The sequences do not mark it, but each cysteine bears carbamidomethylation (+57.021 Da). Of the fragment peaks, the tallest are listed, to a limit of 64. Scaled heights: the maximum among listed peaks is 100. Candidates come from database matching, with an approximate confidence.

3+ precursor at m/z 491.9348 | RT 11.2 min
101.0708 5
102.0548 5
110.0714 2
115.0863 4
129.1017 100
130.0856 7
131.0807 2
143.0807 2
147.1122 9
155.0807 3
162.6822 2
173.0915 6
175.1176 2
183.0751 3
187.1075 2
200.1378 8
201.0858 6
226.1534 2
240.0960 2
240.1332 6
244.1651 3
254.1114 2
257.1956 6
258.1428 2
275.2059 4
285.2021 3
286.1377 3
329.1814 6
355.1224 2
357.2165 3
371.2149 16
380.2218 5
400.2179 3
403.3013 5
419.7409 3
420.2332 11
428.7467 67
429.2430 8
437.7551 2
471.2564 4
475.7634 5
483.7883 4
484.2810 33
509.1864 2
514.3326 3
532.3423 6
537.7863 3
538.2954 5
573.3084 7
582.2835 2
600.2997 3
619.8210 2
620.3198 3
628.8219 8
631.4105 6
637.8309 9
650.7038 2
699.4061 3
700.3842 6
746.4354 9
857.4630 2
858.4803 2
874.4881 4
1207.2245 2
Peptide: AKEAAEQDVEKKK, firm, 99%
PTMs: none | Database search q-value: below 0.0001 | Measured neutral mass: 1472.783 Da | Order taken from the database: A1-K2
Labelled peaks: immonium Q 101.0708, immonium E 102.0548, y1-H2O 129.1017, y1-NH3 130.0856, y1 147.1122, b2 200.1378, y2-H2O 257.1956, y2 275.2059, b3 329.1814, b4 400.2179, y3 403.3013, y7-H2O 2+ 428.7467, y7-NH3 2+ 429.2430, y7 2+ 437.7551, b5 471.2564, y4-H2O 514.3326, y4 532.3423, y9 2+ 537.7863, y10 2+ 573.3084, b6-H2O 582.2835, b6 600.2997, y11-H2O 2+ 628.8219, y5 631.4105, y11 2+ 637.8309, y6 746.4354, y7-NH3 857.4630, y7 874.4881

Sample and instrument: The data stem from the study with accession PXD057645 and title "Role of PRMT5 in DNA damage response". The sample originates from Homo sapiens. The study examines PRMT5, a symmetric arginine dimethyltransferase, and its interacting nuclear and mitochondrial proteins in human cells, and evaluates arginine methylation of these partners. The proteins underwent trypsin digestion. The instrument was Orbitrap Exploris 240, and the fragmentation method was HCD.